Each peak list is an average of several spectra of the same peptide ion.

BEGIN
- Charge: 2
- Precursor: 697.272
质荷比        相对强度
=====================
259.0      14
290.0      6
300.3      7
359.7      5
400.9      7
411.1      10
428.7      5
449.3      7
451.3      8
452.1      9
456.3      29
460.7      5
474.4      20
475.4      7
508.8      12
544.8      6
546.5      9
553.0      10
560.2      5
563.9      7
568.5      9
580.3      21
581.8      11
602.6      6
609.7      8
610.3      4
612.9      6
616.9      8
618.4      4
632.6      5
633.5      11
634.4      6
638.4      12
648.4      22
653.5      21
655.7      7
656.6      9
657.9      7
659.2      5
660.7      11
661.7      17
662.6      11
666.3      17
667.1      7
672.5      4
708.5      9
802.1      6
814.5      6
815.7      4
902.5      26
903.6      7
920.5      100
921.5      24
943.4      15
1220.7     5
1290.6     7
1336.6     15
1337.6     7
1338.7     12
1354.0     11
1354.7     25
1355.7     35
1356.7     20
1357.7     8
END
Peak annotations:
y7 920.5
b4-H2O 456.3
y7-H2O 902.5
y7 isotope 921.5
y4 580.3
b4 474.4
b8 943.4
b2 259.0
y8-H2O^2 508.8
y9^2 568.5
y5 708.5
y3 451.3
y7-H2O isotope 903.6
b4 isotope 475.4
b7 814.5
y7^2 460.7
Leading candidate: Q[Gln->pyro-Glu]M[Oxidation]TNPDQEM[Oxidation]ER
Probability: 0.99
Modified residues: cyclisation to pyroglutamate on Q1, oxidation on M2 and oxidation on M9; Chemical formula: C53H84N16O24S2; Monoisotopic mass: 1392.5286 Da; Share of listed intensity explained: 40%; Protein match: Eukaryotic translation initiation factor isoform 4G-2 (EIF(ISO)4G2, O82233); Protein positions: 279-289; Stretches of unproven order: Q1-M2, T3-N4, P5-D6, M9-R11

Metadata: Organism(s): Arabidopsis thaliana. The fragments were produced by CID. Expect fragment mass errors of up to 0.5 m/z.